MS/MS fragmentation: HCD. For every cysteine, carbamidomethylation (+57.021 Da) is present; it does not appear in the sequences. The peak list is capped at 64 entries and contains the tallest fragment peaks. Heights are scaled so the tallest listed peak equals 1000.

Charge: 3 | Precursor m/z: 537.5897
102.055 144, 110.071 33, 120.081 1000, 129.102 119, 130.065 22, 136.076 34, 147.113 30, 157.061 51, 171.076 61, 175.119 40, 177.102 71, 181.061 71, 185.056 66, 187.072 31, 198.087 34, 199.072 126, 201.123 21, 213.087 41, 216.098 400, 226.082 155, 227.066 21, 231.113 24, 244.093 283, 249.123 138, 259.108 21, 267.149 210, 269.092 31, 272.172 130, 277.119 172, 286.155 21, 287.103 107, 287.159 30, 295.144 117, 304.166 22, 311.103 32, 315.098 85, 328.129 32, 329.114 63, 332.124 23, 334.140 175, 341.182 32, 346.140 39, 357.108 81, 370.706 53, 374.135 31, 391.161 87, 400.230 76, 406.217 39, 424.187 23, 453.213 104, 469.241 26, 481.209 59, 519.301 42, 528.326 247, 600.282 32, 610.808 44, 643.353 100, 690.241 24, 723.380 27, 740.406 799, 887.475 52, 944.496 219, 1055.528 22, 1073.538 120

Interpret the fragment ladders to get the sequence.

Precursor (3+) at m/z 537.5897: neutral mass 1609.747 Da.

y series, C-terminal end first, starting from the mass of water plus a proton (19.018):
y1 175.119: +156.101 = R
y2 272.172: +97.053 = P
y3 400.230: +128.058 = Q
y4 528.326: +128.096 = K
y5 643.353: +115.027 = D
y6 740.406: +97.053 = P
y7 887.475: +147.069 = F
y8 944.496: +57.021 = G
y9 1073.538: +129.042 = E
Last y ion to whole peptide (MH+): 537.22 = residues left unassigned

Beginning at a proton (1.007), read the b ions from the N-terminus:
b2 244.093: +243.086 = maybe D + Q, or E + N, or G + W; order not shown
b3 391.161: +147.068 = F

Joining the ladders at b 391.161 and y 1073.538: 147.06 = F

What the steps support is [243.086 Da]FFEGFPDKQPR; they leave the rest open.

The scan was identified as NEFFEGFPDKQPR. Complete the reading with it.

243.086: NE, 243.086 by calculation
Calculated mass 1609.753 Da; observed 1609.747 Da.

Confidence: 99%
Peak labels: 120.08: F immonium, 740.41: y_6, 216.10: a_2, 244.09: b_2, 528.33: y_4, 944.50: y_8, 267.15: int(FF-28), 334.14: int(FEG), 277.12: int(EF), 226.08: b_2-18, 102.06: E immonium, 249.12: int(EF-28), 272.17: y_2, 1073.54: y_9, 295.14: int(FF), 643.35: y_5, 391.16: b_3, 400.23: y_3, 481.21: int(FFEG), 370.71: y_6^2, 887.48: y_7, 610.81: y_10^2, 213.09: int(PD), 175.12: y_1, 341.18: int(PDK), 187.07: int(EG), 374.14: b_3-17, 723.38: y_6-17, 469.24: int(PDKQ), 424.19: int(EFF), 1055.53: y_9-18, 227.07: b_2-17, 259.11: int(EF-18)